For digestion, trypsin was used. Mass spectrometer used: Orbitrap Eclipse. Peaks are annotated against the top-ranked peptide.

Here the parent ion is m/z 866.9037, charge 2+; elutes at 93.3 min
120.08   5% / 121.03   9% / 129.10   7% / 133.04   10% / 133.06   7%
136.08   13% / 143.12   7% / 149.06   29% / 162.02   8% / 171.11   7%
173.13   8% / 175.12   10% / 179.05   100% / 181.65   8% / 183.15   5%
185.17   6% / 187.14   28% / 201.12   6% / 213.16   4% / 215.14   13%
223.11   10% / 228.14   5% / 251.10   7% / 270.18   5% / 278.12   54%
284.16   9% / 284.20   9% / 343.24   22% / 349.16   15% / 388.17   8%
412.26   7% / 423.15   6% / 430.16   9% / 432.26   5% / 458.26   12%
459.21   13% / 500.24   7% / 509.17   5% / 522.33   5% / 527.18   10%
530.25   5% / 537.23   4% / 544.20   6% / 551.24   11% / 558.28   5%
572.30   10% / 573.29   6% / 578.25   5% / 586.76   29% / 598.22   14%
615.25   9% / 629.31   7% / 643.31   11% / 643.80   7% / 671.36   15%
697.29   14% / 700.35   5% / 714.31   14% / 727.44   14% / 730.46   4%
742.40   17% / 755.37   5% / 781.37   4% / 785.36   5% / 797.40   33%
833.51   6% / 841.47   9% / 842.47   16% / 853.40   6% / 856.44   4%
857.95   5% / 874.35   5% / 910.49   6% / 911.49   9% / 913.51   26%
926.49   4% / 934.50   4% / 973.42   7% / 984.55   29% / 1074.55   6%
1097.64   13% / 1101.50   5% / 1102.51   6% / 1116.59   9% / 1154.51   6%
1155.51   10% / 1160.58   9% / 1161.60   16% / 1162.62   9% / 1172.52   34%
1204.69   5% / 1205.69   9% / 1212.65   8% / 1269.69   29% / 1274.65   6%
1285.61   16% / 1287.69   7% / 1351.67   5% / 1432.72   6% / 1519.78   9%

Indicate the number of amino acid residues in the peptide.
A total of 17 residues.

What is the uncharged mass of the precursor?
Using (m/z − 1.00728) × 2, the mass is 1731.793 Da.

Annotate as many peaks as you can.
179.05 → y1 +C(+57.02)
278.12 → y2 +V
349.16 → y3 +A
430.16 → b5
544.20 → b6 +N
615.25 → b7 +A
714.31 → b8 +V
874.35 → b9 +C(+57.02)
973.42 → b10 +V
1172.52 → b12 +QA
1285.61 → b13 +L
527.18 → b6-NH3
598.22 → b7-NH3
697.29 → b8-NH3
1154.51 → b12-H2O
284.20 → internal ALV
388.17 → internal C(+57.02)VQ
412.26 → internal VQAL
459.21 → internal C(+57.02)VQA
133.04 → Imm-C(cam)

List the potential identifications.
GADDANAVC(+57.02)VQALVAVC(+57.02)
Confidence: confident, 99%

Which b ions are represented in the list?
b5, b6, b7, b8, b9, b10, b12 and b13.

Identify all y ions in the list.
y1, y2 and y3.

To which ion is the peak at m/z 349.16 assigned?
The peak at m/z 349.16 is y3: the last 3 residues (AVC), charge 1+.